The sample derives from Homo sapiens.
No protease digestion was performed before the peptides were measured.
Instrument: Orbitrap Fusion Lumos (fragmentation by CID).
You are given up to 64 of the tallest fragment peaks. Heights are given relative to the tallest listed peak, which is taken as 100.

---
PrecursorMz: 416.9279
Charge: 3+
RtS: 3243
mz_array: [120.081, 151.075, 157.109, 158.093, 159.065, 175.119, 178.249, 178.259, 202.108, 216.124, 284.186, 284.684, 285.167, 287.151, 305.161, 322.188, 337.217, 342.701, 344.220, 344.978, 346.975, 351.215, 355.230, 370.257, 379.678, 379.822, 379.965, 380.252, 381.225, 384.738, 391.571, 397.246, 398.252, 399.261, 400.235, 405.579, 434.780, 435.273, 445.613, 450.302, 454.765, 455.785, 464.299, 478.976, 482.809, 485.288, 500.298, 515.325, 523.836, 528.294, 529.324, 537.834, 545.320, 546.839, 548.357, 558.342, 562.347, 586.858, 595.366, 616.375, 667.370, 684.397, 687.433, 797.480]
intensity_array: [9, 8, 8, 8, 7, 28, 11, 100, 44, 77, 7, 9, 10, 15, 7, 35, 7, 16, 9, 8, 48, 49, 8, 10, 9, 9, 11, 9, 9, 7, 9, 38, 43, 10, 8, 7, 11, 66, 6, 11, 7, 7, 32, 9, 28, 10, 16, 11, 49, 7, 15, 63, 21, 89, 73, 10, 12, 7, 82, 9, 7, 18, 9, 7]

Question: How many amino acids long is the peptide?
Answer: Residues: 9.

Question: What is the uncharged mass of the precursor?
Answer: First m/z − 1.00728, then × 3: 1247.762 Da.

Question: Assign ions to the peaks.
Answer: 546.839 [y8^2]; 548.357 [y4]; 435.273 [y3]; 537.834 [b8^2]; 351.215 [b5^2]; 398.252 [b3]; 322.188 [y2]; 464.299 [b7^2]; 175.119 [y1]; 482.809 [y7^2]; 545.320 [b4]; 684.397 [b5-17]; 342.701 [b5-17^2]; 529.324 [b8-17^2]; 370.257 [a3]; 285.167 [b2]; 344.220 [y5-17^2]; 687.433 [y5-17]; 381.225 [b3-17]; 120.081 [imm(F)]; 158.093 [y1-17]; 157.109 [y1-18]; 455.785 [b7-17^2]; 797.480 [b6-17]; 305.161 [y2-17]; 528.294 [b4-17]

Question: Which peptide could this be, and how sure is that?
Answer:
1) RQLFRILFR - 99%

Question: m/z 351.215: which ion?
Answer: m/z 351.215 is identified as b5^2, representing the first 5 residues (RQLFR), charge 2+.

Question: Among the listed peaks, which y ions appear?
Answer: y1, y2, y3, y4, y7 and y8.

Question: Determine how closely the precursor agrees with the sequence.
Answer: We calculate m/z 416.9278, so the error is +0.3 ppm.